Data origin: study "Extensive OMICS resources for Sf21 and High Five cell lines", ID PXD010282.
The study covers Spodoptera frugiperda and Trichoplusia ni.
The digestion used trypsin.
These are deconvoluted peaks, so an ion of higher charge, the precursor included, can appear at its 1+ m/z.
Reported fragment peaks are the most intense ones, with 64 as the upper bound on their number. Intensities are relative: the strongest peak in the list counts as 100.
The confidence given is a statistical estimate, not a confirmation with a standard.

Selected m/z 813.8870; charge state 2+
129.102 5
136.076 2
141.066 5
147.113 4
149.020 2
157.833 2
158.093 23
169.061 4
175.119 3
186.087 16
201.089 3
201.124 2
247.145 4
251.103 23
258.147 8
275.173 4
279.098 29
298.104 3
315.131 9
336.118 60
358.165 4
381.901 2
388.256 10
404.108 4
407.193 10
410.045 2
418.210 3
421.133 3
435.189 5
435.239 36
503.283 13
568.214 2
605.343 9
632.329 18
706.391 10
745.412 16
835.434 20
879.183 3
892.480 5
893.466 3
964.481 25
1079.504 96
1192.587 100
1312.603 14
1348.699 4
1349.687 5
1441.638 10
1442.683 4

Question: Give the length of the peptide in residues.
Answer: Residue count: 14.

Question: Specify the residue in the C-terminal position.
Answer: R = arginine.

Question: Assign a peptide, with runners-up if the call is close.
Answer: DYGVLN(deam)EETGIPYR (0.99)

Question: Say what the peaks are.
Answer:
* 175.119 = y1
* 435.239 = y3
* 605.343 = y5
* 706.391 = y6
* 835.434 = y7
* 964.481 = y8
* 1079.504 = y9
* 1192.587 = y10
* 279.098 = b2
* 336.118 = b3
* 435.189 = b4
* 158.093 = y1-NH3
* 418.210 = y3-NH3
* 251.103 = a2
* 407.193 = a4
* 358.165 = internal LN(deam)E
* 136.076 = immonium Y